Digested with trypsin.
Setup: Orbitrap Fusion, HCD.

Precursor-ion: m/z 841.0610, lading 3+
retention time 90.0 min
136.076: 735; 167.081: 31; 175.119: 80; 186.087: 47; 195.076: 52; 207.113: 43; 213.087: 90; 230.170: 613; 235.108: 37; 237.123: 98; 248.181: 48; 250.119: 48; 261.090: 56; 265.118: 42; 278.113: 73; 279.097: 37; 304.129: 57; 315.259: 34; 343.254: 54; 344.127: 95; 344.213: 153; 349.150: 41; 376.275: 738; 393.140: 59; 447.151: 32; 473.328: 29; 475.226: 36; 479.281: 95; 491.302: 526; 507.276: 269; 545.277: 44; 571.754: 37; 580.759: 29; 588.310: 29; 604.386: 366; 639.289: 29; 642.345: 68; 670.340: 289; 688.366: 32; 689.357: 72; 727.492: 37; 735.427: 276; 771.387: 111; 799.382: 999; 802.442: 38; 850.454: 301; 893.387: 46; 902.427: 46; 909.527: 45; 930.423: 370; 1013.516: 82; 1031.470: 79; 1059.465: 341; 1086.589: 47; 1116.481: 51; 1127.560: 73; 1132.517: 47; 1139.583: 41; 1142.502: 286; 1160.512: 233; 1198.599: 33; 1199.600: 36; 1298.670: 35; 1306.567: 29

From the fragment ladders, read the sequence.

The precursor ion at m/z 841.0610 carries charge 3+, so its neutral mass is 2520.161 Da.

Reading from the C-terminal end, the y series starts at water plus a proton (19.018):
y1 376.275: +357.257 = K(+229.16)
y2 491.302: +115.027 = D
y3 604.386: +113.084 = L/I
y4 735.427: +131.041 = M
y5 850.454: +115.027 = D
y6 1013.516: +163.062 = Y
y7 1127.560: +114.044 = N
y8 1198.599: +71.039 = A
MH+ - last y ion: 1322.57 = residues left unassigned

Here is the b series, read from the N-terminus and starting from a proton (1.007):
b1 344.213: +343.206 = N with the terminal +229.16
b2 507.276: +163.063 = Y
b3 670.340: +163.064 = Y
b4 799.382: +129.042 = E
b5 930.423: +131.041 = M
b6 1059.465: +129.042 = E
b7 1160.512: +101.047 = T

b 1160.512 plus y 1198.599 differs from the neutral mass plus two protons by 163.06 = Y

The assignment is [+229.1629]-NYYEMETYANYDMLDK[+229.1629], and calculation gives its mass as 2520.159 Da. The mass differences alone cannot distinguish L from I.

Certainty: 0.99
Assignments:
799.382 → b4+
376.275 → y1+
136.076 → Y immonium
230.170 → cleaved tag
491.302 → y2+
930.423 → b5+
604.386 → y3+
1059.465 → b6+
850.454 → y5+
670.340 → b3+
1142.502 → b7-H2O+
735.427 → y4+
507.276 → b2+
1160.512 → b7+
344.213 → b1+
771.387 → a4+
237.123 → internal TY-CO
479.281 → a2+
1013.516 → y6+
1031.470 → a6+
1127.560 → y7+
278.113 → internal NY
642.345 → a3+
393.140 → internal NYD
261.090 → internal EM
250.119 → internal NY-CO
186.087 → internal AN
1132.517 → a7+
902.427 → a5+
207.113 → internal YA-CO
265.118 → internal TY
349.150 → internal YAN
279.097 → internal YD
235.108 → internal YA
1199.600 → y8+ iso1
1198.599 → y8+